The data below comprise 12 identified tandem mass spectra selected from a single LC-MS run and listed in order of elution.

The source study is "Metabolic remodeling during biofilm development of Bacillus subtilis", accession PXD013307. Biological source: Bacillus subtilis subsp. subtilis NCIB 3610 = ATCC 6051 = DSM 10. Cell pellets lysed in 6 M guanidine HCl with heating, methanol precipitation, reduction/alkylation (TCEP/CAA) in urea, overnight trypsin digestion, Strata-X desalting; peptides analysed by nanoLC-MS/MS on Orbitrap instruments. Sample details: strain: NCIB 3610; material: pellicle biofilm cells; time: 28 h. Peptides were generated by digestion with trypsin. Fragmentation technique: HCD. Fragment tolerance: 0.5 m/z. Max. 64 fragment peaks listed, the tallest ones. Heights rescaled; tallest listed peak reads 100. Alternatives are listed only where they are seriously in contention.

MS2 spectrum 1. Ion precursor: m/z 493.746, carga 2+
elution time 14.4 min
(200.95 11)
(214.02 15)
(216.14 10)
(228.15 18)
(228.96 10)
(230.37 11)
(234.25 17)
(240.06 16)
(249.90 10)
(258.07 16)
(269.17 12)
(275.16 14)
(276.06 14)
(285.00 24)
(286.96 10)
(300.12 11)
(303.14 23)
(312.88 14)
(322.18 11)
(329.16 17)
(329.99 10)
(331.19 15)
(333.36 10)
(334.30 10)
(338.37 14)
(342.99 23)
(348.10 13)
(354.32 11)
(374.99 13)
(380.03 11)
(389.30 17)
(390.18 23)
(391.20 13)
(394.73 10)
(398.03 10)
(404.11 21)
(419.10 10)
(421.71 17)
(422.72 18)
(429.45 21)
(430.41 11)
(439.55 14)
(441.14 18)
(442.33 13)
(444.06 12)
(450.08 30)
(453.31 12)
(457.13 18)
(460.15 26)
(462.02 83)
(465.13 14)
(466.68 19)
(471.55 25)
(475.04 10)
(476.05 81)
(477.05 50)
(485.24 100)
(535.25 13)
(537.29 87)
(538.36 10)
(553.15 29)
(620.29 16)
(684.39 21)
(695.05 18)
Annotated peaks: 537.29 [y4] | 450.08 [b5] | 214.02 [b3-H2O] | 303.14 [y2 or b4] | 684.39 [y5 or b7] | 538.36 [y4 M+1]
Candidates, best first: {"GSSAM[+15.9949]PHKR": 0.98}
Calculated monoisotopic mass: 985.4763 Da
Bonds covered: 1 of 8
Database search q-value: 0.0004
Protein's organism: Bacillus subtilis
Measured neutral mass: 985.477 Da

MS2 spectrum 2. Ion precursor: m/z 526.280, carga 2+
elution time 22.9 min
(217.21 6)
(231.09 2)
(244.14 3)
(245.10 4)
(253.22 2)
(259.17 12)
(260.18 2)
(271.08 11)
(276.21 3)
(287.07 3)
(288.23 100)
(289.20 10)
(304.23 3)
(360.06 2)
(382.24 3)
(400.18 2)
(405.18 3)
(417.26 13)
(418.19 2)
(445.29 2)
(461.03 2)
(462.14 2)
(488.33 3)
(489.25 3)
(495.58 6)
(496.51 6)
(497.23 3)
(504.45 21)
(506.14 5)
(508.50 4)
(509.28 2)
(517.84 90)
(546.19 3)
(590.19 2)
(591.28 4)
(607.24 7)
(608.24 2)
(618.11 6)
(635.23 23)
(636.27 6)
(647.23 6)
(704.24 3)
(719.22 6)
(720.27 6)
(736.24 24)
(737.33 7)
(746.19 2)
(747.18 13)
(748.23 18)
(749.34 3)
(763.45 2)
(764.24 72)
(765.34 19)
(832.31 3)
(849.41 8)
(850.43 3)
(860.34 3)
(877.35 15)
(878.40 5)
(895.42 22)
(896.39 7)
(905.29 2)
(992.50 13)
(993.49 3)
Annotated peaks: 288.23 [y2 +LR] | 417.26 [y3 +E] | 546.19 [y4 +E] | 647.23 [y5 +T] | 748.23 [y6 +T] | 895.42 [y7 +F] | 304.23 [b2 +RF] | 405.18 [b3 +T] | 506.14 [b4 +T] | 635.23 [b5 +E] | 764.24 [b6 +E] | 877.35 [b7 +L] | 271.08 [y2-NH3] | 400.18 [y3-NH3] | 287.07 [b2-NH3] | 746.19 [b6-H2O] | 747.18 [b6-NH3] | 860.34 [b7-NH3] | 607.24 [a5] | 736.24 [a6] | 849.41 [a7] | 418.19 [y3 M+1] | 636.27 [b5 M+1] | 749.34 [y6 M+1] | 765.34 [b6 M+1] | 896.39 [y7 M+1]
Candidates, best first: {"RFTTEELR": 0.99}
Calculated monoisotopic mass: 1050.5458 Da
Bonds covered: 7 of 7
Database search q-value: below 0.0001
Protein's organism: Bacillus subtilis
Measured neutral mass: 1050.545 Da

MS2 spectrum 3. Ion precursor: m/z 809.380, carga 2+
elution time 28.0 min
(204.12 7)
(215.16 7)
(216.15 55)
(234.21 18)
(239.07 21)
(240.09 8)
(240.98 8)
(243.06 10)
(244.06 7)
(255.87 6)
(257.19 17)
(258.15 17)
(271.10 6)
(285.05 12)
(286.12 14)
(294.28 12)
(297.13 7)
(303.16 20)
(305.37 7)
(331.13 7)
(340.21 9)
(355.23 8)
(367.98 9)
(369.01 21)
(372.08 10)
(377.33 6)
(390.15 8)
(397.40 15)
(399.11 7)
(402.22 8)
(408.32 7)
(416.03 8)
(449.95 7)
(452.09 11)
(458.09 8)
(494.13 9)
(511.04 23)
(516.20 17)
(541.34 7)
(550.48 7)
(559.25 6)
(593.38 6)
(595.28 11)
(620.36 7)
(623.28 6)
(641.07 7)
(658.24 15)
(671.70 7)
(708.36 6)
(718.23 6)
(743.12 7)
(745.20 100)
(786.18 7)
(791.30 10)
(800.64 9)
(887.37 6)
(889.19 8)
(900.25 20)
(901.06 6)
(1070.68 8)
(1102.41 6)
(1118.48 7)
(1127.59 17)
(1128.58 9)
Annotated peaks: 234.21 [y2 +SK] | 397.40 [y3 +Y] | 511.04 [y4 +N] | 658.24 [y5 +F] | 900.25 [y7 +NQ] | 1070.68 [y9 +GI] | 1127.59 [y10 +G] | 216.15 [b2 +SQ] | 303.16 [b3 +S] | 390.15 [b4 +S] | 718.23 [b8] | 285.05 [b3-H2O] | 286.12 [b3-NH3] | 372.08 [b4-H2O] | 800.64 [precursor-H2O(2+)] | 901.06 [y7 M+1] | 1128.58 [y10 M+1]
Candidates, best first: {"SQSSTGGINQFNYSK": 0.99}
Calculated monoisotopic mass: 1616.7431 Da
Bonds covered: 10 of 14
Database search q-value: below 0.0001
Protein's organism: Bacillus subtilis
Measured neutral mass: 1616.745 Da

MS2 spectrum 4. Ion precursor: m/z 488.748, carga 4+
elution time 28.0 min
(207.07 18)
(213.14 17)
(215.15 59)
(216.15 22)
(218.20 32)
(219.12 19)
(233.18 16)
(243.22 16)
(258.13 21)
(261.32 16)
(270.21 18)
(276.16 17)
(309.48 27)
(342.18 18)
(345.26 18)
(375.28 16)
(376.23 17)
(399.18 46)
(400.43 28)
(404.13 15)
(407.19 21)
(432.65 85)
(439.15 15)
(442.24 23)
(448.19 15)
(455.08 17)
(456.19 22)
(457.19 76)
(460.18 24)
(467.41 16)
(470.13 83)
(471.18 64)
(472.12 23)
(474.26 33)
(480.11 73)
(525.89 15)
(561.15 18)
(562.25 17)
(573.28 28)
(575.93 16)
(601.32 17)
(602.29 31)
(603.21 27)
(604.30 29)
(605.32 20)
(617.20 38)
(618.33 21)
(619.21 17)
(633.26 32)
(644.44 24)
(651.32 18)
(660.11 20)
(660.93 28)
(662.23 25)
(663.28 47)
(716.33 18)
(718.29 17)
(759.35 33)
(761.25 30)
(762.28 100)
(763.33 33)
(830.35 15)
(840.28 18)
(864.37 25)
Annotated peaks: 276.16 [y2 +EK] | 407.19 [y3 +M] | 617.20 [y5 +PI] | 716.33 [y6 +V] | 270.21 [b2 +RL] | 399.18 [b3 +E] | 470.13 [b4 +A] | 633.26 [b5 +Y]
Candidates, best first: {"RLEAYAEEHHVPIMEK": 0.98}
Calculated monoisotopic mass: 1950.9622 Da
Bonds covered: 8 of 15
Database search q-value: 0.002
Protein's organism: Bacillus subtilis
Measured neutral mass: 1950.963 Da

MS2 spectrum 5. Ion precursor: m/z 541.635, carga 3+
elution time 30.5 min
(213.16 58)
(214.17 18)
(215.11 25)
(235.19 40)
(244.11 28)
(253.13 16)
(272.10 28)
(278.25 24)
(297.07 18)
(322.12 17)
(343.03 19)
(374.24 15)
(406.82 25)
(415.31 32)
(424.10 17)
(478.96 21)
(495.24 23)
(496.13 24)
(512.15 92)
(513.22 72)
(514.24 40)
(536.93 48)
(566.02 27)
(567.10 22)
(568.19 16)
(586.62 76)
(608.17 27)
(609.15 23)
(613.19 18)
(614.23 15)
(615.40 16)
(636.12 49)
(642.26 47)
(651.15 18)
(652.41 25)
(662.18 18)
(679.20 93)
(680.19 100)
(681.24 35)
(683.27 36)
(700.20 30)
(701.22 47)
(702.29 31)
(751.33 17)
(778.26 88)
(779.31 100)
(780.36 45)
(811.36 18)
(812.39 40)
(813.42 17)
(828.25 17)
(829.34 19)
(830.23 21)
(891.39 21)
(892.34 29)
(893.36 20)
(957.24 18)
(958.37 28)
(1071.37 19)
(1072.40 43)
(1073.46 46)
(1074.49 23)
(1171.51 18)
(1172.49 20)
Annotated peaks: 683.27 [y5] | 811.36 [y6 +K] | 642.26 [b6] | 812.39 [b8 +IG] | 406.82 [b8(2+)] | 253.13 [b2-NH3] | 495.24 [b5-H2O] | 813.42 [b8 M+1]
Candidates, best first: {"RIDAGEIGKPIYYK": 0.90}
Calculated monoisotopic mass: 1621.8828 Da
Bonds covered: 3 of 13
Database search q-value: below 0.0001
Protein's organism: Bacillus subtilis
Measured neutral mass: 1621.883 Da

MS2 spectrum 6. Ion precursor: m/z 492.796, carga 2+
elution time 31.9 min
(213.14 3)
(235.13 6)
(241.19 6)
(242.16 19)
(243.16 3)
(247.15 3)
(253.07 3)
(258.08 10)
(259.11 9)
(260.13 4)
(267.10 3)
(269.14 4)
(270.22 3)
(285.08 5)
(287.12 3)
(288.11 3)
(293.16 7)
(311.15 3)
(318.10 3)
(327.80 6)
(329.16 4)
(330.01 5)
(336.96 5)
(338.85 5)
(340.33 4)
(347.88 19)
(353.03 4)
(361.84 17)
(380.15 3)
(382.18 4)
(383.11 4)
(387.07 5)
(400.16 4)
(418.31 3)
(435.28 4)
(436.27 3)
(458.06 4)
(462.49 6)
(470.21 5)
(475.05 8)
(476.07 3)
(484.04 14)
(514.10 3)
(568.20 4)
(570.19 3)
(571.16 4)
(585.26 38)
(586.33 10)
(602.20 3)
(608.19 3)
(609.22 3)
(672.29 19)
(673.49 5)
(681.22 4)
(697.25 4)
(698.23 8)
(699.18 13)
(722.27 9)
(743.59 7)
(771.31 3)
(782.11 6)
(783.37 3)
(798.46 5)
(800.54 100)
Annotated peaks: 288.11 [y2 +IR] | 585.26 [y5 +PSI] | 672.29 [y6 +S] | 800.54 [y8 +GA] | 242.16 [b3 +AIG] | 400.16 [b5 +AS] | 697.25 [b8 +PSI] | 382.18 [b5-H2O] | 484.04 [precursor-H2O(2+)] | 586.33 [y5 M+1] | 673.49 [y6 M+1]
Candidates, best first: {"AIGASPSIIR": 0.99}
Calculated monoisotopic mass: 983.5764 Da
Bonds covered: 5 of 9
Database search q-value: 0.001
Protein's organism: Bacillus subtilis
Measured neutral mass: 983.577 Da

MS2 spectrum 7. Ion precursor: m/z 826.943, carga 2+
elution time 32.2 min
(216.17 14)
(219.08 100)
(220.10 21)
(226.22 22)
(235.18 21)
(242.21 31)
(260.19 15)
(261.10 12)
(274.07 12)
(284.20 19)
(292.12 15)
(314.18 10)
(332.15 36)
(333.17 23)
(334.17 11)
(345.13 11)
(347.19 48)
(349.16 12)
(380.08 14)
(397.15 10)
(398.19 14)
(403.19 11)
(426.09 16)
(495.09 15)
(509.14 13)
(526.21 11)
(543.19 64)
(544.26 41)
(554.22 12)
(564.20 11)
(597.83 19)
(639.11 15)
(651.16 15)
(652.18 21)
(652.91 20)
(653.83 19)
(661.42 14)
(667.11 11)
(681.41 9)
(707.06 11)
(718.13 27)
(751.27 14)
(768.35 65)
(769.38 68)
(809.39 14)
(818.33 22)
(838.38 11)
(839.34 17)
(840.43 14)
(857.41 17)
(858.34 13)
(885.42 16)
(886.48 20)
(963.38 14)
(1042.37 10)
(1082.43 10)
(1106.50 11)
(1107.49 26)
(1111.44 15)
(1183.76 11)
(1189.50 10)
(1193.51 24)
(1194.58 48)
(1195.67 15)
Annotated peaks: 260.19 [y2 +LK] | 347.19 [y3 +S] | 543.19 [y5 +PV] | 768.35 [y7 +PQ] | 1106.50 [y11] | 1193.51 [y12 +S] | 661.42 [y13(2+) +Q] | 219.08 [b2 +AF] | 332.15 [b3 +L] | 885.42 [b9] | 242.21 [y2-H2O] | 314.18 [b3-H2O] | 1189.50 [b12-H2O] | 857.41 [a9] | 1082.43 [a11]
Candidates, best first: {"AFLQSGSGHPQPVSLK": 0.99}
Calculated monoisotopic mass: 1651.8682 Da
Bonds covered: 8 of 15
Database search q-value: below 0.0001
Protein's organism: Bacillus subtilis
Measured neutral mass: 1651.871 Da

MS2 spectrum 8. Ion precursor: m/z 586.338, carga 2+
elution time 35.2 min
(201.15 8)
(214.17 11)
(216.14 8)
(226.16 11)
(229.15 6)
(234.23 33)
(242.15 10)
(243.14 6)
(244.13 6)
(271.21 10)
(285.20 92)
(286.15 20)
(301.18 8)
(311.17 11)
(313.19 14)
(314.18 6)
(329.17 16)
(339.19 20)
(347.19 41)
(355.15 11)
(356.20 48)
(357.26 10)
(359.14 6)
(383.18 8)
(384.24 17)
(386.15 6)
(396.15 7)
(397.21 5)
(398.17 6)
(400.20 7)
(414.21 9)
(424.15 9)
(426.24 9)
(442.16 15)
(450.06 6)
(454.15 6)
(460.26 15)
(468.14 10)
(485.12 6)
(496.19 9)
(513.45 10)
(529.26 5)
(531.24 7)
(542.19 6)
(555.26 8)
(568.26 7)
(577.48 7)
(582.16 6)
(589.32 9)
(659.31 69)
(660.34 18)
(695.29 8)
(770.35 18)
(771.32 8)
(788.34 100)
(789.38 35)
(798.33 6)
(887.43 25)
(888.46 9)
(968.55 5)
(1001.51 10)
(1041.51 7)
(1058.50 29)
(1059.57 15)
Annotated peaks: 234.23 [y2 +SK] | 347.19 [y3 +L] | 460.26 [y4 +I] | 531.24 [y5 +A] | 659.31 [y7 +AG] | 788.34 [y8 +E] | 887.43 [y9 +V] | 1001.51 [y10 +N] | 1058.50 [y11 +G] | 285.20 [b3 +LGN] | 384.24 [b4 +V] | 216.14 [y2-H2O] | 329.17 [y3-H2O] | 442.16 [y4-H2O] | 770.35 [y8-H2O] | 1041.51 [y11-NH3] | 496.19 [b5-NH3] | 695.29 [b8-NH3] | 356.20 [a4] | 485.12 [a5] | 513.45 [b5 or y5-H2O] | 577.48 [precursor-H2O(2+)] | 660.34 [y7 M+1] | 789.38 [y8 M+1] | 888.46 [y9 M+1] | 1059.57 [y11 M+1]
Candidates, best first: {"LGNVEAGAILSK": 0.99}
Calculated monoisotopic mass: 1170.6608 Da
Bonds covered: 9 of 11
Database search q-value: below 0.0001
Protein's organism: Bacillus subtilis
Measured neutral mass: 1170.661 Da

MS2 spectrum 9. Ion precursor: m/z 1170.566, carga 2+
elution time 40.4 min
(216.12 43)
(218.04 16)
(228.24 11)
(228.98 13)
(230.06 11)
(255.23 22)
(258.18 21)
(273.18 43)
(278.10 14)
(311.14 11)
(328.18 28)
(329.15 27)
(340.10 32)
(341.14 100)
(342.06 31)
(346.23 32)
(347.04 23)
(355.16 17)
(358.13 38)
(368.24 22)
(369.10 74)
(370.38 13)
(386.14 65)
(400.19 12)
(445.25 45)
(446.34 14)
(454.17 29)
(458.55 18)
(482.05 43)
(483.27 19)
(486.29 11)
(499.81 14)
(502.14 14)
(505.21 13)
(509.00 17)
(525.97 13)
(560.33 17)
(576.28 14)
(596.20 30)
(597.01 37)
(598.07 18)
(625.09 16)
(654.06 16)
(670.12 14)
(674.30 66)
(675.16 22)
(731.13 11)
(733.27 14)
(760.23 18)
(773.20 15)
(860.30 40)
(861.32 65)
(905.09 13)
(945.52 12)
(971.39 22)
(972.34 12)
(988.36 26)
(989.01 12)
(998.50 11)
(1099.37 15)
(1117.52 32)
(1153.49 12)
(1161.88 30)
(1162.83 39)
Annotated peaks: 218.04 [y2 +AK] | 346.23 [y3 +Q] | 445.25 [y4 +V] | 560.33 [y5 +D] | 674.30 [y6 +N] | 773.20 [y7 +V] | 860.30 [y8 +S] | 988.36 [y9 +Q] | 216.12 [b2 +QS] | 273.18 [b3 +G] | 386.14 [b4 +I] | 328.18 [y3-H2O] | 971.39 [y9-NH3] | 368.24 [b4-H2O] | 369.10 [b4-NH3] | 596.20 [b6-H2O] | 760.23 [b7-NH3] | 861.32 [b8-NH3] | 358.13 [a4] | 446.34 [y4 M+1] | 675.16 [y6 M+1] | 972.34 [y9-NH3 M+1]
Candidates, best first: {"QSGIIDYTTNMQQSVNDVQAK": 0.99}
Calculated monoisotopic mass: 2339.1063 Da
Bonds covered: 11 of 20
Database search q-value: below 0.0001
Protein's organism: Bacillus subtilis
Measured neutral mass: 2339.117 Da

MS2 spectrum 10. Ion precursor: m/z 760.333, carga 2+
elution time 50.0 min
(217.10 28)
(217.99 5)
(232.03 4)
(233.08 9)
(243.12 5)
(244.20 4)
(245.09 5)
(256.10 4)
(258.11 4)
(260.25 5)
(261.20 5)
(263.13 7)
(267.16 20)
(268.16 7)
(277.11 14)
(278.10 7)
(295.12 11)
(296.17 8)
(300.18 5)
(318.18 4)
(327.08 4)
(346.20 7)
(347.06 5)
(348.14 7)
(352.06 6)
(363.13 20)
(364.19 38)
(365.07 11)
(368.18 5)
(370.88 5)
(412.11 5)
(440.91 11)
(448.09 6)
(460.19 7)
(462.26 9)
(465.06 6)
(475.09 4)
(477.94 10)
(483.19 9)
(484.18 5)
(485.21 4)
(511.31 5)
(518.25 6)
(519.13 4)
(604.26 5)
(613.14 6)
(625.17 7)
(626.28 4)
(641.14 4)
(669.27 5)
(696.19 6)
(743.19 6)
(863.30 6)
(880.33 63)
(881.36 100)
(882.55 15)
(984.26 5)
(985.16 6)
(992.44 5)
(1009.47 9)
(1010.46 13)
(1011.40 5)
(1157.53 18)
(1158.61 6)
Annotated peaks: 232.03 [y2 +GR] | 363.13 [y3 +M] | 477.94 [y4 +D] | 625.17 [y5 +F] | 696.19 [y6 +A] | 880.33 [y8 +PS] | 440.91 [y8(2+)] | 1009.47 [y9 +E] | 217.10 [b2 +TD] | 364.19 [b3 +F] | 511.31 [b4 +F] | 1157.53 [b10] | 460.19 [y4-H2O] | 863.30 [y8-NH3] | 992.44 [y9-NH3] | 483.19 [a4] | 365.07 [b3 M+1] | 1158.61 [b10 M+1]
Candidates, best first: {"TDFFEPSAFDMGR": 0.99}
Calculated monoisotopic mass: 1518.6449 Da
Bonds covered: 9 of 12
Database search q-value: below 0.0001
Protein's organism: Bacillus subtilis
Measured neutral mass: 1518.651 Da

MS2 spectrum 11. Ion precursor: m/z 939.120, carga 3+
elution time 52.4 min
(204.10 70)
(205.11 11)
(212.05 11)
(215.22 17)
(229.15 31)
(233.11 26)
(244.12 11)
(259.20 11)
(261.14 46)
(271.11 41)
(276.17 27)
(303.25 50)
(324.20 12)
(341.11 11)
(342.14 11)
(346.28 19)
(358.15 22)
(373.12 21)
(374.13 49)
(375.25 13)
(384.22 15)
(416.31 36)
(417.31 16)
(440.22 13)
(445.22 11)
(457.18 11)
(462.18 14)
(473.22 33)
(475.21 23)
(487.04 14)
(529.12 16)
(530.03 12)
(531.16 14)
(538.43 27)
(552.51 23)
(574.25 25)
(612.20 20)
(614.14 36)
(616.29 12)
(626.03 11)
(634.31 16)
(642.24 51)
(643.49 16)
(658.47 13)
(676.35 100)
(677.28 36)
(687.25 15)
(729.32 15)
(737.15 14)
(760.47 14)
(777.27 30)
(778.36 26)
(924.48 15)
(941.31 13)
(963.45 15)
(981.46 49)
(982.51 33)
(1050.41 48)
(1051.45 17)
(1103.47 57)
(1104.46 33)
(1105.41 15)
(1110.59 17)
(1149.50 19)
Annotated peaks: 204.10 [y2 +GK] | 303.25 [y3 +V] | 416.31 [y4 +L] | 676.35 [y6 +PY] | 777.27 [y7 +T] | 924.48 [y8 +F] | 981.46 [y9 +G] | 1110.59 [y10 +E] | 229.15 [b2 +LD] | 358.15 [b3 +E] | 642.24 [b5 +FH] | 1103.47 [b9] | 552.51 [b9(2+)] | 626.03 [b10(2+) +F] | 760.47 [y7-NH3] | 963.45 [y9-H2O] | 677.28 [y6 M+1] | 982.51 [y9 M+1] | 1104.46 [b9 M+1]
Candidates, best first: {"LDEFHPSNYFQVNNEGFTPYLVGK": 0.99}
Calculated monoisotopic mass: 2814.3289 Da
Bonds covered: 13 of 23
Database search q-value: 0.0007
Protein's organism: Bacillus subtilis
Measured neutral mass: 2814.338 Da

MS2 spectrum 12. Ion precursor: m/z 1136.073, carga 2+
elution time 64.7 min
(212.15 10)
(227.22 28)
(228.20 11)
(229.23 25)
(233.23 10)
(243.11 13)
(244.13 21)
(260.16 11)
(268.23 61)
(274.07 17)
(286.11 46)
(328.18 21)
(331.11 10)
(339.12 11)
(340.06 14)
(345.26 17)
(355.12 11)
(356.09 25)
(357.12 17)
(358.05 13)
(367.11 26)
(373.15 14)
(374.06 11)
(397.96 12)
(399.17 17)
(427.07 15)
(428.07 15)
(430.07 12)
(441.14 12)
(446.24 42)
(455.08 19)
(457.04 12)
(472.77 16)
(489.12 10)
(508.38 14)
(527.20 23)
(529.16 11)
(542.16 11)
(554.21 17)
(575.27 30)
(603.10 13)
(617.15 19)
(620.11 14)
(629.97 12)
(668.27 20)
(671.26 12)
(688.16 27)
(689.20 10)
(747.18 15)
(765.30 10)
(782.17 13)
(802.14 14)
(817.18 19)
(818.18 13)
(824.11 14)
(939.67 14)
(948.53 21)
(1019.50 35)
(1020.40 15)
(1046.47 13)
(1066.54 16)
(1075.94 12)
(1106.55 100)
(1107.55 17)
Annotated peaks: 274.07 [y2 +VR] | 345.26 [y3 +A] | 446.24 [y4 +T] | 575.27 [y5 +E] | 948.53 [y8 +MEL] | 1019.50 [y9 +A] | 1106.55 [y10 +S] | 286.11 [b3 +VVS] | 529.16 [b6 +VSG] | 328.18 [y3-NH3] | 268.23 [b3-H2O] | 367.11 [b4-H2O] | 1020.40 [y9 M+1] | 1107.55 [y10 M+1]
Candidates, best first: {"VVSVSGDGGFLFSAMELETAVR": 0.99}
Calculated monoisotopic mass: 2270.1253 Da
Bonds covered: 9 of 21
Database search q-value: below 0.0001
Protein's organism: Bacillus subtilis
Measured neutral mass: 2270.131 Da